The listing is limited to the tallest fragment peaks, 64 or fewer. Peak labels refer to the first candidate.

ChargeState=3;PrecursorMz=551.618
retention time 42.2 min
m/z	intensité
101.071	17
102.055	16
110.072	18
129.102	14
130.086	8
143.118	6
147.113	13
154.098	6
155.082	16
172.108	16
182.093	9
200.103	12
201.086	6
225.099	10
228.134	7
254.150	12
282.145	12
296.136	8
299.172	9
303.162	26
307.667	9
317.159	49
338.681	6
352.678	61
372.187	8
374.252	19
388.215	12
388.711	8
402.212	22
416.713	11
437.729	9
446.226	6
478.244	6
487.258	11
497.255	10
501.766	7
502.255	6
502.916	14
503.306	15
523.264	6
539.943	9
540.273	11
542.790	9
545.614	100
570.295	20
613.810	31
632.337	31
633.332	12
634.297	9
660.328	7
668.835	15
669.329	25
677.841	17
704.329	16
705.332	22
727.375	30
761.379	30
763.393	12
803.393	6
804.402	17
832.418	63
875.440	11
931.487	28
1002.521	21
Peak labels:
147.11 y1
374.25 y3
632.34 y5
761.38 y6
832.42 y7
416.71 y7^2
931.49 y8
1002.52 y9
501.77 y9^2
570.30 y10^2
613.81 y11^2
677.84 y12^2
727.38 y13^2
200.10 b2
299.17 b3
129.10 y1-H2O
130.09 y1-NH3
307.67 y5-H2O^2
372.19 y6-H2O^2
668.84 y12-H2O^2
669.33 y12-NH3^2
182.09 b2-H2O
282.15 b3-NH3
634.30 b6-NH3
317.16 b6-H2O^2
705.33 b7-NH3
352.68 b7-H2O^2
804.40 b8-NH3
402.21 b8-H2O^2
875.44 b9-NH3
437.73 b9-H2O^2
502.26 b10-H2O^2
101.07 a1
172.11 a2
545.61 parent-H2O^3
201.09 int(AE)
225.10 int(SH)
228.13 int(VQ)
296.14 int(SHA)
102.06 immonium E
110.07 immonium H
Call: QAVQSHAVAEEEARK [0.99]
Modified residues: none
Chemical formula: C68H113N23O25
Calculated mass: 1651.8278 Da
Explained intensity: 78%
Neutral mass: 1651.832 Da
Order not fixed by the main ion series: Q1-A2, A13-R14

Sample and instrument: Derived from Homo sapiens. Experimental condition: method: Q Exactive, LC-MS/MS. Fragmentation was done with HCD.